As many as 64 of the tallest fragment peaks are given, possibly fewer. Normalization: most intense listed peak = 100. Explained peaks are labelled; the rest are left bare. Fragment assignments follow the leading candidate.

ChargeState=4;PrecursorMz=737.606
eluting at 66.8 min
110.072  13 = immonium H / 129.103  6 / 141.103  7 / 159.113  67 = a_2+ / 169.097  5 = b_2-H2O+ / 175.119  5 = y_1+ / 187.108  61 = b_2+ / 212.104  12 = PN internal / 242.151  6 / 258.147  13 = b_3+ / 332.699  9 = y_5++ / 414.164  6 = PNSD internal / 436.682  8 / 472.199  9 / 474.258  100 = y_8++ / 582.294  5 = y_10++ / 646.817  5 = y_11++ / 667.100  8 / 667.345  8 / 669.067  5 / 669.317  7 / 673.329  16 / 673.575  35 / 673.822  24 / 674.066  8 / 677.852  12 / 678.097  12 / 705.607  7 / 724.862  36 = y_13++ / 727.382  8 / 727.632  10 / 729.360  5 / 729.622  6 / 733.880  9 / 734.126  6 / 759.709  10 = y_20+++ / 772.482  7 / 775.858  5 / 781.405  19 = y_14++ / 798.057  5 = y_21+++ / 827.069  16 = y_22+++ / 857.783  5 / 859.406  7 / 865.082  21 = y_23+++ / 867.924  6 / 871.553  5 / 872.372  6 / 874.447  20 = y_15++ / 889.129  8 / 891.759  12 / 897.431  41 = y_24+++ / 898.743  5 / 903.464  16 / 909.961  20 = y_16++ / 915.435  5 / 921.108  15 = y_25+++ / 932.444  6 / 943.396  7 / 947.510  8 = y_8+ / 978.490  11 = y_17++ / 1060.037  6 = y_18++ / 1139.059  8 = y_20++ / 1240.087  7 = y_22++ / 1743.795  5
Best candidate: SVAPNSDGTYHAWLGVETDPADRGLYR, probability 99%
Modified residues: none | Theoretical neutral mass: 2946.3896 Da | Cleavages seen: 17 of 26 | From protein: Uncharacterized protein isoform X1 (LOC110070514, A0ABM5FCY9) | Protein's organism: Pogona vitticeps | Residues the ladder does not order: S1-V2, G8-T9, G15-V16, T18-D19, P20-D22, R23-Y26

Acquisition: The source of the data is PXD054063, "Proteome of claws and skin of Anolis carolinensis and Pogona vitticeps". The study covers Anolis carolinensis and Pogona vitticeps. Sample conditions: material: back skin. Proteolysis: trypsin. Fragmentation: HCD; instrument: Orbitrap Exploris 480.